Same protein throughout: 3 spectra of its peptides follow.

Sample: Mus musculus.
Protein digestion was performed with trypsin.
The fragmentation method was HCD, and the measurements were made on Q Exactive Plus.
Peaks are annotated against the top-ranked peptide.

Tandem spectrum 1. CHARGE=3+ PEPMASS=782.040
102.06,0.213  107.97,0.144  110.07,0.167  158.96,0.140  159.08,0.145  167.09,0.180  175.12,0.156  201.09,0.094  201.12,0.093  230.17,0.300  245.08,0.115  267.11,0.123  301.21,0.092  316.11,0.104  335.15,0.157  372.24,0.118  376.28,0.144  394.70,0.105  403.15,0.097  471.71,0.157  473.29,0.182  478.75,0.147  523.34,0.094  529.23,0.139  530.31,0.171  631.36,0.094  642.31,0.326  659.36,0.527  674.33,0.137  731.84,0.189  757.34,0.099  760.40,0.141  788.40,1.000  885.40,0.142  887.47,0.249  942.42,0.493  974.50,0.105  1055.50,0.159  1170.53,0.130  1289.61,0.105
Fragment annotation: 102.06: imm. E, 110.07: imm. H, 159.08: TG internal, 175.12: y1, 201.09: AE internal, 230.17: cleaved tag, 245.08: ED internal, 301.21: b1, 316.11: GEE internal, 335.15: y2, 372.24: b2, 403.15: SAED internal, 471.71: y8^2, 473.29: b3, 529.23: y3, 530.31: b4, 631.36: a5, 642.31: y4, 659.36: b5, 757.34: y5, 760.40: a6, 788.40: b6, 885.40: y7, 887.47: b7, 942.42: y8, 974.50: b8, 1055.50: y9, 1170.53: y10, 1289.61: b11
Best match: [TMT6plex]-AATGEEVSAEDLGGADLH[Carbamidomethyl]C[Carbamidomethyl]R - highly likely

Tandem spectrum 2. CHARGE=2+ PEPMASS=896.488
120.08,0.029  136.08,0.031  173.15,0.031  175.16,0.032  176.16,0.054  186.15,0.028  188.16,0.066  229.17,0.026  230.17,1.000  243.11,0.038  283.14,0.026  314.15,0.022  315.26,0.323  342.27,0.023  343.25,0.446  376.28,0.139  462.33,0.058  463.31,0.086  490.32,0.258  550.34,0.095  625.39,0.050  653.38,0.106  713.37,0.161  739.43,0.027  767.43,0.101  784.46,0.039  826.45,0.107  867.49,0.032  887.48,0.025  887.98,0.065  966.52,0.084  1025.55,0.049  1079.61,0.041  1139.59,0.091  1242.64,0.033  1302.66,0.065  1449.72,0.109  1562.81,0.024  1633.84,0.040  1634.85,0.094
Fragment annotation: 120.08: imm. F, 136.08: imm. Y, 230.17: cleaved tag, 243.11: NQ internal, 314.15: NQA internal, 315.26: a1, 343.25: b1, 376.28: y1, 462.33: a2, 463.31: y2, 490.32: b2, 550.34: y3, 625.39: a3, 653.38: b3, 713.37: y4, 739.43: a4, 767.43: b4, 826.45: y5, 887.48: precursor-H2O^2, 887.98: precursor-NH3^2, 966.52: b6, 1025.55: y7, 1079.61: b7, 1139.59: y8, 1242.64: b8, 1302.66: y9, 1449.72: y10
Best match: [TMT6plex]-IFYNQAIM[Dioxidation]SSK[TMT6plex] - highly likely

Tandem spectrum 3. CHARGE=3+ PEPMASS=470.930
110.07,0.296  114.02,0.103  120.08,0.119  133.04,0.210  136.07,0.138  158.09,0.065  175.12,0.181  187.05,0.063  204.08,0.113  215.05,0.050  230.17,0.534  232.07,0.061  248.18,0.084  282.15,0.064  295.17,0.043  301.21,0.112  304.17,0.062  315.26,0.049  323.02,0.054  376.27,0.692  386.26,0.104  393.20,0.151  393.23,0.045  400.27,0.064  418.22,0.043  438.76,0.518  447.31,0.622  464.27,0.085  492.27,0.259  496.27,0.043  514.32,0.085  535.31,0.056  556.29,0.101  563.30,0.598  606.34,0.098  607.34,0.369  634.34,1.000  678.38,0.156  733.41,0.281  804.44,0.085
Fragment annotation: 133.04: imm. C(cam), 204.08: AC[Carbamidomethyl]-CO internal, 230.17: cleaved tag, 232.07: AC[Carbamidomethyl] internal, 304.17: y3^2, 376.27: y1, 393.20: b1, 447.31: y2, 464.27: a2, 492.27: b2, 535.31: a3, 563.30: b3, 606.34: a4, 607.34: y3, 634.34: b4, 678.38: y4, 733.41: b5, 804.44: b6
Best match: [TMT6plex]-M[Dioxidation]VAAVAC[Carbamidomethyl]AK[TMT6plex] - highly likely

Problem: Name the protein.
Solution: Methylcrotonoyl-CoA carboxylase beta chain, mitochondrial (Mccc2, Q3ULD5).

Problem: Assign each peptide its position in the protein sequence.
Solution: IFYNQAIMSSK (194-204), AATGEEVSAEDLGGADLHCR (249-268), MVAAVACAK (425-433).

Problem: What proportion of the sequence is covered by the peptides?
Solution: 7% of the protein: 40 of 563 residues.